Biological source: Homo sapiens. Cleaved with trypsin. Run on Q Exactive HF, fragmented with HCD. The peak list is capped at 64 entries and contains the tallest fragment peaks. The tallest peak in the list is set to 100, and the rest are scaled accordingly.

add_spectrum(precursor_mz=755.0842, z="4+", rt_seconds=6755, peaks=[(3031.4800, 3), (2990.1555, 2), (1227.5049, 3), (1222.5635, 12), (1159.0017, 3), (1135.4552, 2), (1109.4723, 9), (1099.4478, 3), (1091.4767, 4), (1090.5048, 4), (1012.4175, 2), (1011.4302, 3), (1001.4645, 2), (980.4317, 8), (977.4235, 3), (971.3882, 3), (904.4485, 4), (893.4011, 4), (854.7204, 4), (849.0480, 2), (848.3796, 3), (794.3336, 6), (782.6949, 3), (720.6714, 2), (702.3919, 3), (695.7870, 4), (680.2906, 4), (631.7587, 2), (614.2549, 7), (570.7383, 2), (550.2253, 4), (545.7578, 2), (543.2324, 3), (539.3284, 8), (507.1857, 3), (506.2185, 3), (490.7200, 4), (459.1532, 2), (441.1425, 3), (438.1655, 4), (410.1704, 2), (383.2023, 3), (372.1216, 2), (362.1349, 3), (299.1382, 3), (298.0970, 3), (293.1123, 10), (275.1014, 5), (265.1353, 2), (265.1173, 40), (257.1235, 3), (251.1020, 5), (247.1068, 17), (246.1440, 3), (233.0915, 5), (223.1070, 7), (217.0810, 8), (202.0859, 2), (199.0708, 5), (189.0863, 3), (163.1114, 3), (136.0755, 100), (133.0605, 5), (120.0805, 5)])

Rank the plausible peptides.
1. EYYSEADASHC(+57.02)IQQILESVNHC(+57.02)HLN [secure]

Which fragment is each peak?
- 136.0755: imm(Y)
- 265.1173: a2
- 1222.5635: y10
- 293.1123: b2
- 1109.4723: y9
- 217.0810: int(SE)
- 980.4317: y8
- 223.1070: int(YS-CO)
- 794.3336: y6
- 275.1014: b2-H2O
- 251.1020: int(YS)
- 233.0915: int(YS-H2O)
- 133.0605: y1
- 199.0708: int(SE-H2O)
- 680.2906: y5
- 854.7204: y22+++
- 490.7200: y8++
- 438.1655: b3-H2O
- 893.4011: y7
- 298.0970: int(HC(+57.02))
- 383.2023: y3
- 246.1440: y2
- 543.2324: y4
- 189.0863: int(SE-CO)
- 257.1235: int(QQ)
- 782.6949: y20+++
- 1001.4645: y16++
- 720.6714: y18+++

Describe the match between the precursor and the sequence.
By calculation the m/z is 755.0843, which means an error of -0.1 ppm.